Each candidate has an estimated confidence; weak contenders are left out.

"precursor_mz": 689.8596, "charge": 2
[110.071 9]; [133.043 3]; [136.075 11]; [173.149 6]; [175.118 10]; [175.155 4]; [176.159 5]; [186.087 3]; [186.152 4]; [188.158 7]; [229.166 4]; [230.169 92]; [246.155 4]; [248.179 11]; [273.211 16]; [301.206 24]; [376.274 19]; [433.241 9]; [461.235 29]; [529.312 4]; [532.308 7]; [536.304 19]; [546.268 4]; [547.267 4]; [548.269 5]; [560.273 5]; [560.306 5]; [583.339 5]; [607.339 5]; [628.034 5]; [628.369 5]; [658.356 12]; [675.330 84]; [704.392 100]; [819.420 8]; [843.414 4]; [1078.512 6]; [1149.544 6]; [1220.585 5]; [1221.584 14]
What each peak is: 376.274: y(1) +K[TMT6plex] | 536.304: y(2) +C[Carbamidomethyl] | 607.339: y(3) +A | 704.392: y(4) +P | 819.420: y(5) +D | 1078.512: y(7) +C[Carbamidomethyl]V | 301.206: b(1) +[TMT6plex]-A | 461.235: b(2) +C[Carbamidomethyl] | 560.306: b(3) +V | 675.330: b(4) +D | 843.414: b(6) +PA | 273.211: a(1) | 433.241: a(2) | 532.308: a(3) | 133.043: C(cam) immonium | 230.169: tag ion
Top candidate: [TMT6plex]-AC[Carbamidomethyl]VDPAC[Carbamidomethyl]K[TMT6plex] (0.99)
PTMs: a TMT 6/10/11-plex tag on the N-terminus, carbamidomethylation on C2, carbamidomethylation on C7 and a TMT 6/10/11-plex tag on K8
Error: -7.5 ppm
Backbone bonds with an ion: 7 of 7
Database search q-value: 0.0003
Organism: Mus musculus
Precursor neutral mass: 1377.705 Da
Order not fixed by the main ion series: none

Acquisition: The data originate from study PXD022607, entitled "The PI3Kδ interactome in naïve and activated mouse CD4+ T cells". The biological material was derived from Mus musculus. Experimental condition: material: CD4+ T cell blasts; extract: streptavidin affinity purification; mixed: p110δ-AviTag vs control pull-down, unstimulated vs TCR-stimulated. Protease: trypsin. Data were collected with HCD fragmentation on Q Exactive Plus.